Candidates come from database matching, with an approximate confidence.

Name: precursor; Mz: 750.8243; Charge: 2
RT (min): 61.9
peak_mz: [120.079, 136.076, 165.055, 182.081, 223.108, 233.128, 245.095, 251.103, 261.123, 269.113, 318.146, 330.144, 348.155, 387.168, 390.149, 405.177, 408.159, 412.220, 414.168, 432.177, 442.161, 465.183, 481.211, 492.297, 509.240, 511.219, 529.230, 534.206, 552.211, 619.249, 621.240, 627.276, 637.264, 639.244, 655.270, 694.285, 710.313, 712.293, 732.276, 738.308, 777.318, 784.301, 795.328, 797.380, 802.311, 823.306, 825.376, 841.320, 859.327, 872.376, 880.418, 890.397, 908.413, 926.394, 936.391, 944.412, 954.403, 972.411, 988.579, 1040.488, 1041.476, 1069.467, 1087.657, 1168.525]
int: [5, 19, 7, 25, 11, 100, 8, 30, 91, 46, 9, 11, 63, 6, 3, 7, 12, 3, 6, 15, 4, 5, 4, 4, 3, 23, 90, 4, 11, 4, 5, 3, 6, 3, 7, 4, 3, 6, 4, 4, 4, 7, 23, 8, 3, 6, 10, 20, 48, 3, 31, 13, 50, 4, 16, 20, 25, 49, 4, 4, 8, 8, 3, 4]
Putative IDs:
* M(+15.99)PYGSSYGIPYSY, probability 0.99
Mods: oxidation on M1; Explained intensity: 82%; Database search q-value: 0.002; From protein: PAX3- and PAX7-binding protein 1 (PAXBP1, Q9Y5B6); Organism: Homo sapiens; Stretches of unproven order: M1-P2
Ions assigned: 233.128 -> internal PY-CO; 261.123 -> internal PY; 529.230 -> y4; 348.155 -> internal PYS; 908.413 -> b9-CH4SO; 972.411 -> b9; 859.327 -> b8; 269.113 -> y2; 251.103 -> y2-H2O; 954.403 -> b9-H2O; 182.081 -> y1; 511.219 -> y4-H2O; 795.328 -> b8-CH4SO; 944.412 -> a9; 841.320 -> b8-H2O; 136.076 -> imm. Y; 432.177 -> y3; 408.159 -> b3; 330.144 -> internal PYS-H2O; 552.211 -> b5; 318.146 -> internal PYG; 245.095 -> b2; 1041.476 -> a10; 1069.467 -> b10; 405.177 -> internal PYGS; 784.301 -> b7-H2O; 655.270 -> internal PYGSSY; 414.168 -> y3-H2O; 621.240 -> b6-H2O; 465.183 -> b4; 534.206 -> b5-H2O; 738.308 -> b7-CH4SO; 1168.525 -> b11-CH4SO; 390.149 -> b3-H2O; 802.311 -> b7; 639.244 -> b6

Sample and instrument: The specimen is from Homo sapiens. No enzymatic digestion preceded the measurement of these peptides. Data were collected on Q Exactive.